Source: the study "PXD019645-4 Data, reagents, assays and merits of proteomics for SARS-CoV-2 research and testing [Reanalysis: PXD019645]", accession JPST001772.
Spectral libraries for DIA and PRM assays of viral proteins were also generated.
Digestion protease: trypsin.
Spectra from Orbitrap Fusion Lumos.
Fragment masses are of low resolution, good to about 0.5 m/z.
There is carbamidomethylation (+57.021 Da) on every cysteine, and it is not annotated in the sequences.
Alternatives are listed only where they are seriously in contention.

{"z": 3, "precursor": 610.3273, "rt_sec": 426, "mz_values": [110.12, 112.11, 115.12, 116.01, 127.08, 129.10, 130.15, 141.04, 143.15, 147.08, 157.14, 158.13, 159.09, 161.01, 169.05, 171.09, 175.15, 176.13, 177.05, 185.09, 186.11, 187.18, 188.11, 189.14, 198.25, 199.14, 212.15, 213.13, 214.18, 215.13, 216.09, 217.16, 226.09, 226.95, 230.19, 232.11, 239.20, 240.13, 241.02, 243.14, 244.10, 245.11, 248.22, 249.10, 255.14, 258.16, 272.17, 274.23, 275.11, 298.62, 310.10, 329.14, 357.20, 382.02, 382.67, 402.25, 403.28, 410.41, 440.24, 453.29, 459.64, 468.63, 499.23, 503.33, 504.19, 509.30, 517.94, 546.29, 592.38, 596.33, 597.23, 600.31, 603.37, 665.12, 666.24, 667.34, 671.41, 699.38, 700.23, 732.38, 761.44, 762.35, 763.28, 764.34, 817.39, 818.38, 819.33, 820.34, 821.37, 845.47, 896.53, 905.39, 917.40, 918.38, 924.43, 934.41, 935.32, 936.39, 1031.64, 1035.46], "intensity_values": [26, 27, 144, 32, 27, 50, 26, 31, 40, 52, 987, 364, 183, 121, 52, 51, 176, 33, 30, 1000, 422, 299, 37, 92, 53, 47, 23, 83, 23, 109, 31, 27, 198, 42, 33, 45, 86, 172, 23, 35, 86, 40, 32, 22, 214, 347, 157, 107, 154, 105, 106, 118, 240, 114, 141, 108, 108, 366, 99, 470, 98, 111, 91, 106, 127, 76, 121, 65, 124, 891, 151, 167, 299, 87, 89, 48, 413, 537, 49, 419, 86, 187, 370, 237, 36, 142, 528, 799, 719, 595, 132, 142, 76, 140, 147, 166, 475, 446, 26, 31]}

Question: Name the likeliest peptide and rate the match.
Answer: RAVESGVPQPPDPPVQR, almost certain, 99%

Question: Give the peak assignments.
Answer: a1 129.10, y1-H2O 157.14, y1 175.15, b5²⁺ 272.17, b3-NH3 310.10, y3 402.25, y8²⁺ 453.29, y4 499.23, y5 596.33, y5+i 597.23, b6 600.31, b13²⁺ 666.24, b7 699.38, b7+i 700.23, y8 905.39, b9 924.43

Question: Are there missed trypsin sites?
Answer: 1, namely after R1.

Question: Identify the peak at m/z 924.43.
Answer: The peak at m/z 924.43 comes from b9, that is, the first 9 residues (RAVESGVPQ), charge 1+.